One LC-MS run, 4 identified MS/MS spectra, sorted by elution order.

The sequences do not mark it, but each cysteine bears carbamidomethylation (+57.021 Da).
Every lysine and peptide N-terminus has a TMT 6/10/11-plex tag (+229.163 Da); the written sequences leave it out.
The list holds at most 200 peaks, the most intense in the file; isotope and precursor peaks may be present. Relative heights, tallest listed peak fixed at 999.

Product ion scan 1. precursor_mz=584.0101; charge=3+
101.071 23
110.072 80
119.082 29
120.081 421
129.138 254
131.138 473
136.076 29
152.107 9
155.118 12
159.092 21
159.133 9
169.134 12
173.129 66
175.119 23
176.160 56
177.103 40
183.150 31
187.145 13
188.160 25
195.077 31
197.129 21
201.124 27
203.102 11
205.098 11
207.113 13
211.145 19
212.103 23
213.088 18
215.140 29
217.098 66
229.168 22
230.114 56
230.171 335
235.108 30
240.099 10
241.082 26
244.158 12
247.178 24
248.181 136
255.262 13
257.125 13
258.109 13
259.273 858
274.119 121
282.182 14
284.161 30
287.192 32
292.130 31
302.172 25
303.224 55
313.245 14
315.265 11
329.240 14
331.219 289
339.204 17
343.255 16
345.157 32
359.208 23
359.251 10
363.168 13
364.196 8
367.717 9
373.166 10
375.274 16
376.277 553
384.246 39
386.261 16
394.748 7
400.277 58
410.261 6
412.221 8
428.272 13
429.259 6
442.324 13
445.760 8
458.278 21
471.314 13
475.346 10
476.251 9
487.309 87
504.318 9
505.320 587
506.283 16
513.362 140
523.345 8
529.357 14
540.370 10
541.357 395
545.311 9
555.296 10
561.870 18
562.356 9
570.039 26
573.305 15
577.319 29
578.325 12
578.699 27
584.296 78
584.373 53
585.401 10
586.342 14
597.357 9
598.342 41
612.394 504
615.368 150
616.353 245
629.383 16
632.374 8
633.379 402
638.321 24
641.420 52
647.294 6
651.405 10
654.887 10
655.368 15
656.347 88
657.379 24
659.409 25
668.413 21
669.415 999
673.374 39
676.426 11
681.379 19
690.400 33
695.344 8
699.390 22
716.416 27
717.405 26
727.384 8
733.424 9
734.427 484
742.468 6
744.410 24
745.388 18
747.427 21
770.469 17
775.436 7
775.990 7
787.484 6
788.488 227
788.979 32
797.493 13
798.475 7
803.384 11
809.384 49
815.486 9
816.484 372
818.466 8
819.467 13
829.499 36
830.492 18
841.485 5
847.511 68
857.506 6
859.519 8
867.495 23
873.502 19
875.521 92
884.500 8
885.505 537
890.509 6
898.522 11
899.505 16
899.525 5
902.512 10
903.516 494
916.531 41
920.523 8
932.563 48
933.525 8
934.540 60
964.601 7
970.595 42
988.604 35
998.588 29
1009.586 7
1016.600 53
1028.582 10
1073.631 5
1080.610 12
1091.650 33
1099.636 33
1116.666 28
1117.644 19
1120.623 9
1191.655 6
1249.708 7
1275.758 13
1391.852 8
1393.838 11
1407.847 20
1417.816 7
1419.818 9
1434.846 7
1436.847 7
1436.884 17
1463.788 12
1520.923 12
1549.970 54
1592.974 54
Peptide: TPIAGFSLTQEK
ID confidence: 99%
Lower-ranked matches: none
PTMs: only the fixed ones
Error: +0.4 ppm
Share of listed intensity explained: 74%
Protein's organism: Bacillus subtilis
Measured neutral mass: 1749.008 Da
Fragment annotation: 101.071 -> imm(Q); 120.081 -> imm(F); 129.138 -> tag reporter; 131.138 -> tag reporter; 173.129 -> int(SL-CO); 177.103 -> int(GF-CO); 183.150 -> int(PI-CO); 187.145 -> int(LT-CO); 197.129 -> int(LT-H2O); 201.124 -> int(SL); 205.098 -> int(GF); 207.113 -> int(FS-CO); 211.145 -> int(PI); 212.103 -> int(TQ-H2O); 215.140 -> int(LT); 217.098 -> int(FS-H2O); 230.114 -> int(TQ); 230.171 -> tag ion; 235.108 -> int(FS); 240.099 -> int(QE-H2O); 244.158 -> y2-H2O^2+; 258.109 -> int(QE); 274.119 -> int(GFS-H2O); 282.182 -> int(PIA); 284.161 -> int(SLT-H2O); 292.130 -> int(GFS); 302.172 -> int(SLT); 303.224 -> a1; 331.219 -> b1; 339.204 -> int(PIAG); 359.251 -> y1-NH3; 363.168 -> int(AGFS); 367.717 -> y4^2+; 376.277 -> y1; 400.277 -> a2; 410.261 -> b2-H2O; 428.272 -> b2; 487.309 -> y2-H2O; 505.320 -> y2; 513.362 -> a3; 523.345 -> b3-H2O; 541.357 -> b3; 573.305 -> int(PIAGFS); 612.394 -> b4; 615.368 -> y3-H2O; 616.353 -> y3-NH3; 633.379 -> y3; 641.420 -> a5; 651.405 -> b5-H2O; 669.415 -> b5; 716.416 -> y4-H2O; 717.405 -> y4-NH3; 734.427 -> y4; 788.488 -> a6; 798.475 -> b6-H2O; 816.484 -> b6; 829.499 -> y5-H2O; 830.492 -> y5-NH3; 847.511 -> y5; 875.521 -> a7; 885.505 -> b7-H2O; 903.516 -> b7; 916.531 -> y6-H2O; 934.540 -> y6; 988.604 -> a8; 998.588 -> b8-H2O; 1016.600 -> b8; 1099.636 -> b9-H2O; 1117.644 -> b9; 1120.623 -> y8-H2O; 1191.655 -> y9-H2O; 1419.818 -> y11

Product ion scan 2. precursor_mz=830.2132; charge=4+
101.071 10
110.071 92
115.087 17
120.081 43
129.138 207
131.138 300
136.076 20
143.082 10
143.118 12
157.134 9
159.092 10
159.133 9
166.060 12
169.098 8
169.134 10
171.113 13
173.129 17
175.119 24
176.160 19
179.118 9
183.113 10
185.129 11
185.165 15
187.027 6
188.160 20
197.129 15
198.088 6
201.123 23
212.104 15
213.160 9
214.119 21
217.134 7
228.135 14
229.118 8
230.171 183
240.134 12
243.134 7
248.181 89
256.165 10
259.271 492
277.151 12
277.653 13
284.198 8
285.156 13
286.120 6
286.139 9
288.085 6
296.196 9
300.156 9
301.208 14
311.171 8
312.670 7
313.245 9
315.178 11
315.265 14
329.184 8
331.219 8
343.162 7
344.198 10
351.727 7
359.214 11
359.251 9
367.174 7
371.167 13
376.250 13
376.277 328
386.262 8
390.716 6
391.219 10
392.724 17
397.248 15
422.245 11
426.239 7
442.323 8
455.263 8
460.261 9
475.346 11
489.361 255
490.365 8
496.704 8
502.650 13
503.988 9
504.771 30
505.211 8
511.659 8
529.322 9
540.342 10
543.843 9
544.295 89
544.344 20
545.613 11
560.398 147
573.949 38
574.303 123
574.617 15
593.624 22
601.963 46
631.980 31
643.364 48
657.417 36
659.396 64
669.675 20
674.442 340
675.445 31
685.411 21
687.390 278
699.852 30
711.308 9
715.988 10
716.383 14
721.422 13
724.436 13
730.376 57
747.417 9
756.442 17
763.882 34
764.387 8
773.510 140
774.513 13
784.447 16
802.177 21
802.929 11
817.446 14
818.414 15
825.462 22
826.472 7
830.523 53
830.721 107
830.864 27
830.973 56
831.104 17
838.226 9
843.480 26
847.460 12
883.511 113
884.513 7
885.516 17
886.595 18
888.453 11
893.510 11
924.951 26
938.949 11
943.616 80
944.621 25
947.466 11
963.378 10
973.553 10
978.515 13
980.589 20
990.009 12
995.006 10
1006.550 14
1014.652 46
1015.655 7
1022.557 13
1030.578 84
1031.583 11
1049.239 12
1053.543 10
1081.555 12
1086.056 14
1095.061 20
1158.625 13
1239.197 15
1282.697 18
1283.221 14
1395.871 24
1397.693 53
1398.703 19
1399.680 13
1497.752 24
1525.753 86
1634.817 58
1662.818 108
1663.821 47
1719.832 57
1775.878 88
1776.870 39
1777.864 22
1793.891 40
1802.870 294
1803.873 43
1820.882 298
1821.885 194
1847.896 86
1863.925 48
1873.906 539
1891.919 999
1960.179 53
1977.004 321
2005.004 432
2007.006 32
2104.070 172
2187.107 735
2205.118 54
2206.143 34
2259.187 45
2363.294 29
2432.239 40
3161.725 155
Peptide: ETNIPVFHDDQHGTAIVTVAGLVNALK
ID confidence: 99%
Lower-ranked matches: none
PTMs: only the fixed ones
Error: +1.6 ppm
Share of listed intensity explained: 72%
Protein's organism: Bacillus subtilis
Measured neutral mass: 3316.824 Da
Fragment annotation: 101.071 -> imm(Q); 110.071 -> imm(H); 120.081 -> imm(F); 129.138 -> tag reporter; 131.138 -> tag reporter; 143.118 -> int(VA-CO); 157.134 -> int(AI-CO); 169.134 -> int(PV-CO); 171.113 -> int(VA); 173.129 -> int(VT-CO); 183.113 -> int(VT-H2O); 185.129 -> int(AI); 185.165 -> int(IV-CO); 197.129 -> int(PV); 201.123 -> int(VT); 213.160 -> int(IV); 214.119 -> int(VN); 228.135 -> int(NI); 230.171 -> tag ion; 284.198 -> int(AIV); 285.156 -> int(VNA); 311.171 -> int(TNI-H2O); 329.184 -> int(TNI); 331.219 -> a1; 344.198 -> int(PVF); 359.214 -> b1; 359.251 -> y1-NH3; 367.174 -> int(HGTA); 376.277 -> y1; 426.239 -> int(TNIP); 460.261 -> b2; 489.361 -> y2; 490.365 -> y2 isotope; 560.398 -> y3; 573.949 -> b13^3+; 574.303 -> b3; 657.417 -> y11^2+; 659.396 -> a4; 674.442 -> y4; 675.445 -> y4 isotope; 687.390 -> b4; 711.308 -> int(PVFHDD); 756.442 -> a5; 773.510 -> y5; 774.513 -> y5 isotope; 784.447 -> b5; 883.511 -> b6; 884.513 -> b6 isotope; 886.595 -> y6; 943.616 -> y7; 944.621 -> y7 isotope; 1014.652 -> y8; 1015.655 -> y8 isotope; 1030.578 -> b7; 1031.583 -> b7 isotope; 1397.693 -> b10; 1398.703 -> b10 isotope; 1497.752 -> a11; 1525.753 -> b11; 1634.817 -> a12; 1662.818 -> b12; 1663.821 -> b12 isotope; 1719.832 -> b13; 1802.870 -> b14-H2O; 1803.873 -> b14-H2O isotope; 1820.882 -> b14; 1821.885 -> b14 isotope; 1863.925 -> a15; 1873.906 -> b15-H2O; 1891.919 -> b15; 1977.004 -> a16; 2005.004 -> b16; 2104.070 -> b17; 2187.107 -> b18-H2O; 2205.118 -> b18; 2432.239 -> b21

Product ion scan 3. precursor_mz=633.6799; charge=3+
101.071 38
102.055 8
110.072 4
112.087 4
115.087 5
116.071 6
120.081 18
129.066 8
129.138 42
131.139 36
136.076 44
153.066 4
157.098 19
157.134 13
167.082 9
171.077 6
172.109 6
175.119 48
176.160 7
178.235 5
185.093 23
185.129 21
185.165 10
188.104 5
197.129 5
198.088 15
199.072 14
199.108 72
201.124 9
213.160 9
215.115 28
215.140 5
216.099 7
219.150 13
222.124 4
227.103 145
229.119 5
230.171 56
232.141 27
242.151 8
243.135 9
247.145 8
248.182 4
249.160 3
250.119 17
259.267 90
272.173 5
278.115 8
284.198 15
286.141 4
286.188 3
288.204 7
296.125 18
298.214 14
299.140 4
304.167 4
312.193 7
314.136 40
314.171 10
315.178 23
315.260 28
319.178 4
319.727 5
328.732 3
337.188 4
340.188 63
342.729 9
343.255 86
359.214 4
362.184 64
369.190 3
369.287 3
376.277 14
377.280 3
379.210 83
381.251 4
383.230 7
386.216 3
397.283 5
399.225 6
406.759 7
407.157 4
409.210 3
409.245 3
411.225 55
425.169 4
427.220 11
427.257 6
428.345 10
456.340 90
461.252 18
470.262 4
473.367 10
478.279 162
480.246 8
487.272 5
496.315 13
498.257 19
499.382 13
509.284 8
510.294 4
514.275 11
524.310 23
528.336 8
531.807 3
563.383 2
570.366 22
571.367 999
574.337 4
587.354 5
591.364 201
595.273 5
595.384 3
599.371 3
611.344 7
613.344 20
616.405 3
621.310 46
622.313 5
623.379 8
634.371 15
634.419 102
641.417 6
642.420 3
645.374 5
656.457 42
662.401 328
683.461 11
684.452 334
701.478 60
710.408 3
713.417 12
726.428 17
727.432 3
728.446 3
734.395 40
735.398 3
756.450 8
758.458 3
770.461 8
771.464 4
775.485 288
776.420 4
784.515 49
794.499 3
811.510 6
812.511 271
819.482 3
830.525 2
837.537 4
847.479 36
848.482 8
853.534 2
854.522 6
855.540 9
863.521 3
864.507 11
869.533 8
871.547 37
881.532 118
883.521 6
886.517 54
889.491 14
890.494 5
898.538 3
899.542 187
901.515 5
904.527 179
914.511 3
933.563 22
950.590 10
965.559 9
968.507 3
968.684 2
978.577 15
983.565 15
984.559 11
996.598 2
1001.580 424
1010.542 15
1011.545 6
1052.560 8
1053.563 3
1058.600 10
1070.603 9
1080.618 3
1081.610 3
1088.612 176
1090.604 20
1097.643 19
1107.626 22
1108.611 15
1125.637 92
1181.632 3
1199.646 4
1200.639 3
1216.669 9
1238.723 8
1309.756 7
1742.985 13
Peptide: EFDLLYYLVQNPR
ID confidence: 90%
Lower-ranked matches: none
PTMs: only the fixed ones
Error: +2.0 ppm
Share of listed intensity explained: 8%
Protein's organism: Bacillus subtilis
Measured neutral mass: 1898.018 Da
Fragment annotation: 101.071 -> imm(Q); 102.055 -> imm(E); 112.087 -> imm(R-NH3); 120.081 -> imm(F); 129.138 -> tag reporter; 131.139 -> tag reporter; 136.076 -> imm(Y); 175.119 -> y1; 230.171 -> tag ion; 272.173 -> y2; 359.214 -> b1; 369.190 -> y3-NH3; 386.216 -> y3; 514.275 -> y4; 613.344 -> y5; 621.310 -> b3; 622.313 -> b3 isotope; 726.428 -> y6; 727.432 -> y6 isotope; 734.395 -> b4; 735.398 -> b4 isotope; 819.482 -> a5; 847.479 -> b5; 848.482 -> b5 isotope; 889.491 -> y7; 890.494 -> y7 isotope; 1010.542 -> b6; 1011.545 -> b6 isotope; 1052.560 -> y8; 1053.563 -> y8 isotope
Further peaks fit a co-eluting peptide: LLDIQSPELAIVFGR/3 at m/z 634.04, with 232.141 -> y2; 379.210 -> y3; 456.340 -> b2; 478.279 -> y4; 571.367 -> b3; 591.364 -> y5; 662.401 -> y6; 684.452 -> b4; 775.485 -> y7; 812.511 -> b5; 899.542 -> b6; 904.527 -> y8; 996.598 -> b7; 1001.580 -> y9; 1088.612 -> y10; 1125.637 -> b8; 1216.669 -> y11; 1238.723 -> b9; 1309.756 -> b10

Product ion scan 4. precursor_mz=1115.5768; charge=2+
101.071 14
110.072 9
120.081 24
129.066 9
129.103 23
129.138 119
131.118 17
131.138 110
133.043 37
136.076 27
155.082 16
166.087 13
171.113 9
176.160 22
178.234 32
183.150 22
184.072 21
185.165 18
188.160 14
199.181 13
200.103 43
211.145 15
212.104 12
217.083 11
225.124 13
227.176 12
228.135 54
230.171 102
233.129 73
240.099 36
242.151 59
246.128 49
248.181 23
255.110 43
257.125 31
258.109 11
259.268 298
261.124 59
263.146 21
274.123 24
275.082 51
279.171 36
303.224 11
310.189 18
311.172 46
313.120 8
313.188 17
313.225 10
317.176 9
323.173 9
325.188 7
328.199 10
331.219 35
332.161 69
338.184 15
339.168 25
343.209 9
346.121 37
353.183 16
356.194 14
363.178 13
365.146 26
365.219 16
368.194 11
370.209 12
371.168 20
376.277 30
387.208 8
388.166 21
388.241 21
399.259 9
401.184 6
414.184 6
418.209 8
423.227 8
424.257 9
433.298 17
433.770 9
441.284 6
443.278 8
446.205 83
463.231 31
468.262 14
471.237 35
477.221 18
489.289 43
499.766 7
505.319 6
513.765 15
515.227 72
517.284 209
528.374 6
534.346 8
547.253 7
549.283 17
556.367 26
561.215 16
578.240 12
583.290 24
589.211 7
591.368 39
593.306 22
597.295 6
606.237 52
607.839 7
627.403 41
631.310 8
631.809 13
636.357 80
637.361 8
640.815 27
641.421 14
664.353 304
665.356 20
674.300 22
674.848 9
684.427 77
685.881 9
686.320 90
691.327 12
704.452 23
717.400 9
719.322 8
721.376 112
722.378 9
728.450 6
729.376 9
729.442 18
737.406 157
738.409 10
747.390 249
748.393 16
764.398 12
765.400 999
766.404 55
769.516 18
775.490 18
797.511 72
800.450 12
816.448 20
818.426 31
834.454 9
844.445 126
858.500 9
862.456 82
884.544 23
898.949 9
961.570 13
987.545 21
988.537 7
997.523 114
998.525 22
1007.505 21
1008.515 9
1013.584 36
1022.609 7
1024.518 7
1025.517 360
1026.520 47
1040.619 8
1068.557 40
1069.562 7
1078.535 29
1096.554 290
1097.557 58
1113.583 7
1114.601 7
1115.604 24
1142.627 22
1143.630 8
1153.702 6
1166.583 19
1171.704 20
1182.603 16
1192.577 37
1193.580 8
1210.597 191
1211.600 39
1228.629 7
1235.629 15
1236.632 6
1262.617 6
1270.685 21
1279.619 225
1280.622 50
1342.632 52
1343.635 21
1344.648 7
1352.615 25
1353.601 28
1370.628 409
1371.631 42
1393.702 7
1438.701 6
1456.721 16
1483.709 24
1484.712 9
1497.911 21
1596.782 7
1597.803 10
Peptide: TGEFTPYANCILQAGVLF
ID confidence: 99%
Lower-ranked matches: none
PTMs: only the fixed ones
Error: +2.1 ppm
Share of listed intensity explained: 67%
Protein's organism: Bacillus subtilis
Measured neutral mass: 2229.139 Da
Fragment annotation: 101.071 -> imm(Q); 120.081 -> imm(F); 129.066 -> int(AG); 129.138 -> tag reporter; 131.138 -> tag reporter; 133.043 -> imm(C(cam)); 136.076 -> imm(Y); 166.087 -> y1; 199.181 -> int(IL-CO); 200.103 -> int(QA); 227.176 -> int(IL); 228.135 -> int(AGV); 230.171 -> tag ion; 233.129 -> int(PY-CO); 242.151 -> int(LQ); 246.128 -> int(CI-CO); 257.125 -> int(QAG); 261.124 -> int(PY); 274.123 -> int(CI); 275.082 -> int(NC); 279.171 -> y2; 303.224 -> a1; 313.188 -> int(LQA); 331.219 -> b1; 332.161 -> int(PYA); 346.121 -> int(ANC); 356.194 -> int(QAGV); 370.209 -> int(LQAG); 387.208 -> int(CIL); 388.166 -> int(NCI); 388.241 -> b2; 446.205 -> int(PYAN); 489.289 -> a3; 517.284 -> b3; 606.237 -> int(PYANC); 636.357 -> a4; 637.361 -> a4 isotope; 664.353 -> b4; 665.356 -> b4 isotope; 719.322 -> int(PYANCI); 737.406 -> a5; 738.409 -> a5 isotope; 747.390 -> b5-H2O; 748.393 -> b5-H2O isotope; 765.400 -> b5; 766.404 -> b5 isotope; 834.454 -> a6; 844.445 -> b6-H2O; 862.456 -> b6; 997.523 -> a7; 998.525 -> a7 isotope; 1007.505 -> b7-H2O; 1008.515 -> b7-H2O isotope; 1025.517 -> b7; 1026.520 -> b7 isotope; 1068.557 -> a8; 1069.562 -> a8 isotope; 1078.535 -> b8-H2O; 1096.554 -> b8; 1097.557 -> b8 isotope; 1182.603 -> a9; 1192.577 -> b9-H2O; 1193.580 -> b9-H2O isotope; 1210.597 -> b9; 1211.600 -> b9 isotope; 1342.632 -> a10; 1343.635 -> a10 isotope; 1344.648 -> a10 2nd isotope; 1352.615 -> b10-H2O; 1353.601 -> b10-NH3; 1370.628 -> b10; 1371.631 -> b10 isotope; 1483.709 -> b11; 1484.712 -> b11 isotope

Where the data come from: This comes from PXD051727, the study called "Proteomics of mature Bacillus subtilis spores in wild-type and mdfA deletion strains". Sample species: Bacillus subtilis PY79. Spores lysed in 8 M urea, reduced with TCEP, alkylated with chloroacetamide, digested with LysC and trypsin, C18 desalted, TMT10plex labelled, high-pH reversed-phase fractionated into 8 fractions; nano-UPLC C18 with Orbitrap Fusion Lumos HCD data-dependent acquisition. The sample: strain: PY79; material: mature spores; extract: high pH reversed-phase peptide fraction; fraction: 6. Protease: trypsin.